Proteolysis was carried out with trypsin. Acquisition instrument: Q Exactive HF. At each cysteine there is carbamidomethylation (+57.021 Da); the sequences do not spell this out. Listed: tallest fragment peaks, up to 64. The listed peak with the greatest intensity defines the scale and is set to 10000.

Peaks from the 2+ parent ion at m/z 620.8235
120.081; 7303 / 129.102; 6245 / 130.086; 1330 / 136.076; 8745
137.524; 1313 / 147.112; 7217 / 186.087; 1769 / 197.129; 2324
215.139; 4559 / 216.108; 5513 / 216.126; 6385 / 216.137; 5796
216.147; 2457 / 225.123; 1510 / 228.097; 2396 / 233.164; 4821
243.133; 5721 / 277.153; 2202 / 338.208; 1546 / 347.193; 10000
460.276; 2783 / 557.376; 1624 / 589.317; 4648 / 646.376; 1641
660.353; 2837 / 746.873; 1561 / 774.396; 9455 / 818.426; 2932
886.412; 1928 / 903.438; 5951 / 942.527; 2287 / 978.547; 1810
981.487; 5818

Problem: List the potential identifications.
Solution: (-17.03)-QLLENAEIAEK (prob. 99%)

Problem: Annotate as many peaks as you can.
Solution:
147.112  y1 +K
347.193  y3 +AE
460.276  y4 +I
589.317  y5 +E
660.353  y6 +A
774.396  y7 +N
903.438  y8 +E
225.123  b2 +(-17.03)-QL
338.208  b3 +L
129.102  y1-18
130.086  y1-17
886.412  y8-17
197.129  a2